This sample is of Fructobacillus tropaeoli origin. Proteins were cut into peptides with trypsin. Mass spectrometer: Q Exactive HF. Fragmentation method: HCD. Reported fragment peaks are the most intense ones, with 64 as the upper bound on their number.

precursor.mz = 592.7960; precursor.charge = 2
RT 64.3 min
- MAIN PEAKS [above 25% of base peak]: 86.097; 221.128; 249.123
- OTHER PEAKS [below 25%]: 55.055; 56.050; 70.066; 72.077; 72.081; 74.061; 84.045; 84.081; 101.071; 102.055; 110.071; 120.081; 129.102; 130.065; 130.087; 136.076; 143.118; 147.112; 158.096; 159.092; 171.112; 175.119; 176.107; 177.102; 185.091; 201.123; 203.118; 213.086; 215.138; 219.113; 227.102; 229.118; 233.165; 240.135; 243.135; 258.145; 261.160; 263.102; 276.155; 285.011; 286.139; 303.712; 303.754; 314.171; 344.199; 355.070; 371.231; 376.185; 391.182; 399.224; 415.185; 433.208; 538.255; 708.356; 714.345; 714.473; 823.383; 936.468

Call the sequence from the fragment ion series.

The precursor at m/z 592.7960 with charge 2+ has a neutral mass of 1183.577 Da.

Reading from the C-terminal end, the y series starts at water plus a proton (19.018):
y1 147.112: +128.094 = K
y2 276.155: +129.043 = E
y3 391.182: +115.027 = D
y4 538.255: +147.073 = F
y6 708.356: +170.101 = maybe A + V, or G + L/I; order not shown
y7 823.383: +115.027 = D
y8 936.468: +113.085 = L/I
From the last y ion to the whole peptide (MH+): 248.12 = maybe F + T; order not shown

These steps get as far as <gap 248.12>LD<gap 170.101>FDEK, leaving the gaps open. Each L may be isoleucine.

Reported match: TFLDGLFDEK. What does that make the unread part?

The gap of 248.12 is TF, calculated 248.116.
The gap of 170.101 is GL, calculated 170.106.
The peptide's calculated mass is 1183.576 Da.

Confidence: 99%
Fragment matches:
221.128 → a2
86.097 → Imm-L/I
249.123 → b2
120.081 → Imm-F
74.061 → a1
258.145 → y2-H2O
708.356 → y6
286.139 → internal LDG
276.155 → y2
538.255 → y4
391.182 → y3
147.112 → y1
233.165 → internal FL-CO
84.045 → Imm-E-H2O
129.102 → y1-H2O
823.383 → y7
84.081 → Imm-K-NH3
229.118 → internal LD
433.208 → internal FLDG
130.087 → y1-NH3
376.185 → internal FLD
143.118 → internal GL-CO
102.055 → Imm-E
201.123 → internal LD-CO
171.112 → internal GL
399.224 → internal LDGL
263.102 → internal FD
936.468 → y8
261.160 → internal FL
344.199 → b3-H2O